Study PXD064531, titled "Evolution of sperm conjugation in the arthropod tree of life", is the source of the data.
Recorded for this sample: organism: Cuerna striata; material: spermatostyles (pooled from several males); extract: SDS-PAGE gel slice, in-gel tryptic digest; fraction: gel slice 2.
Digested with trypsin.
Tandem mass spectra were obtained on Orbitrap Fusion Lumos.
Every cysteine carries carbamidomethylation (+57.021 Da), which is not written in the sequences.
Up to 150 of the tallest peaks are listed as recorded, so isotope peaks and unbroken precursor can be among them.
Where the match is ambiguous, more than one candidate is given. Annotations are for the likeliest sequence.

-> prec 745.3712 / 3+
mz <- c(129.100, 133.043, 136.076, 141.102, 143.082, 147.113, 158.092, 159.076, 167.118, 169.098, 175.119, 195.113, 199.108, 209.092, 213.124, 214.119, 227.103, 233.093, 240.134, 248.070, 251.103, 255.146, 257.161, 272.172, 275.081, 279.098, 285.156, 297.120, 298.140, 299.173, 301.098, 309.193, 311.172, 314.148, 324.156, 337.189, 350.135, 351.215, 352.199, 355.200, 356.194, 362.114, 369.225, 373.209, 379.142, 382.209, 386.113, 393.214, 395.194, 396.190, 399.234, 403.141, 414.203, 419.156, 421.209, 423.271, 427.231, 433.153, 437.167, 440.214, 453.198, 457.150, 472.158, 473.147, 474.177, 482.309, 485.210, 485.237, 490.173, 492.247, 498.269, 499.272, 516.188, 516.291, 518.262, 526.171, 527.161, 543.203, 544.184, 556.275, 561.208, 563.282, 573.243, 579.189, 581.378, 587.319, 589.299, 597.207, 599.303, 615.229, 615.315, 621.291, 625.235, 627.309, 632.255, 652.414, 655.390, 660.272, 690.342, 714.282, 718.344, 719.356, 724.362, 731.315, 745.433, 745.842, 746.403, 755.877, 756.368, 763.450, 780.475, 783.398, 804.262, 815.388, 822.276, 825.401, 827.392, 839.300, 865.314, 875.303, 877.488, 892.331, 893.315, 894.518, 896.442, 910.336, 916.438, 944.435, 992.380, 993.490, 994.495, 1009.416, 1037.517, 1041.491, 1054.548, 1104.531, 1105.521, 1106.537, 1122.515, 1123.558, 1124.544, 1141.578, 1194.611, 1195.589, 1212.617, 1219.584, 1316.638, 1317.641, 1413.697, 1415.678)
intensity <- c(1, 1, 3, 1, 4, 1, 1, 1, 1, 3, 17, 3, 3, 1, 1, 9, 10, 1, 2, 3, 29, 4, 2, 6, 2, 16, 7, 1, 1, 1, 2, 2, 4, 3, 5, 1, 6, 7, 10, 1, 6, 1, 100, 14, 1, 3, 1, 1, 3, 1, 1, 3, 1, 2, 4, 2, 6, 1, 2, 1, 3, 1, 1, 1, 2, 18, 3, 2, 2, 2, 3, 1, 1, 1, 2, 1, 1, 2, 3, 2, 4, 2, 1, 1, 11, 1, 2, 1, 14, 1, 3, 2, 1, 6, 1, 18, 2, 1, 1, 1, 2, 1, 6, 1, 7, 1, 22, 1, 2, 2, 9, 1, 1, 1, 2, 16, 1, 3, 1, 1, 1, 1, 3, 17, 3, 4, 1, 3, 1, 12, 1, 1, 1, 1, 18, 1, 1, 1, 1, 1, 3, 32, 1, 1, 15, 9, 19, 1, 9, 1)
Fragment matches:
147.113  y1
373.209  y3
599.303  y5
825.401  y7
896.442  y8
993.490  y9
1219.584  y11
1316.638  y12
1413.697  y13
755.877  y14 2+
143.082  b2
214.119  b3
285.156  b4
356.194  b5
427.231  b6
498.269  b7
627.309  b8
724.362  b9
355.200  y3-H2O
1104.531  y10-H2O
1037.517  y21-H2O 2+
257.161  a4
399.234  a6
298.140  internal AEP
324.156  internal EPP
395.194  internal AEPP
421.209  internal EPPP
453.198  internal PEPE
492.247  internal PPEPA
518.262  internal PPPPE
589.299  internal PPPEPA
615.315  internal PPPPPE
621.291  internal PEPAPE
499.272  b7 M+1
994.495  y9 M+1
1317.641  y12 M+1
Suggested sequence: AAAAAAAEPPPPPEPAPEPEPEK
P(correct): 99%
Molecular formula: C100H152N24O34
Precursor mass error: +0.7 ppm
Matched intensity: 26%
Cleavages seen: 17 of 22
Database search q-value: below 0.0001
Protein: Uncharacterized protein (g.15511, A0A1B6GPT9)
Neutral mass: 2233.092 Da
Residues whose order the peaks leave open: P13-E14, P17-E18, P19-E20, P21-E22